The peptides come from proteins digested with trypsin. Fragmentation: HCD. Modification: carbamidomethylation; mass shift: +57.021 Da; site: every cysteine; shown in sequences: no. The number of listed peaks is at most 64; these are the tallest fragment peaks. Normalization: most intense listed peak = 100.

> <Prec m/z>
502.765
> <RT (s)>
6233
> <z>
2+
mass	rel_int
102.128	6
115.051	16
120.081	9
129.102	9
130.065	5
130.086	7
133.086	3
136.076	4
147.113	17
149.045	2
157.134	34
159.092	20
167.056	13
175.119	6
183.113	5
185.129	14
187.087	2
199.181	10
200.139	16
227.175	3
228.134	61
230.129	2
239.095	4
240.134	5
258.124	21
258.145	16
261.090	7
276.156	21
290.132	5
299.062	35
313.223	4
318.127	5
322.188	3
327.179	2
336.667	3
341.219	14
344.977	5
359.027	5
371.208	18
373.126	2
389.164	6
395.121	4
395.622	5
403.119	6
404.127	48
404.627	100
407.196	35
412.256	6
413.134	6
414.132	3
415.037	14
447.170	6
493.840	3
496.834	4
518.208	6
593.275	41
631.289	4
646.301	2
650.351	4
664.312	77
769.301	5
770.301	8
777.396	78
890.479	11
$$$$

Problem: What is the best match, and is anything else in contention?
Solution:
1) (carb)-AIIAWMEK, probability 99%

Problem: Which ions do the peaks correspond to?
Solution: 115.05 is b1 | 129.10 is y1-H2O | 130.09 is y1-NH3 | 147.11 is y1 | 157.13 is IA-CO internal | 159.09 is Imm-W | 185.13 is IA internal | 199.18 is II-CO internal | 200.14 is a2 | 227.18 is II internal | 228.13 is b2 | 230.13 is AW-CO internal | 258.12 is AW internal | 258.15 is y2-H2O | 261.09 is ME internal | 276.16 is y2 | 290.13 is WM-CO internal | 313.22 is a3 | 318.13 is WM internal | 341.22 is b3 | 371.21 is IAW internal | 389.16 is AWM internal | 407.20 is y3 | 412.26 is b4 | 447.17 is WME internal | 518.21 is AWME internal | 593.28 is y4 | 646.30 is y5-H2O | 664.31 is y5 | 777.40 is y6 | 890.48 is y7

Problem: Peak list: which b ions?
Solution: b1, b2, b3 and b4.

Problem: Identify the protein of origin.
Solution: Adipocyte enhancer-binding protein 1 (AEBP1, Q8IUX7), residues 746 to 753.

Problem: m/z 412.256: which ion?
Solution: m/z: 412.256 | Ion: b4 | Description: the first 4 residues (AIIA), charge 1+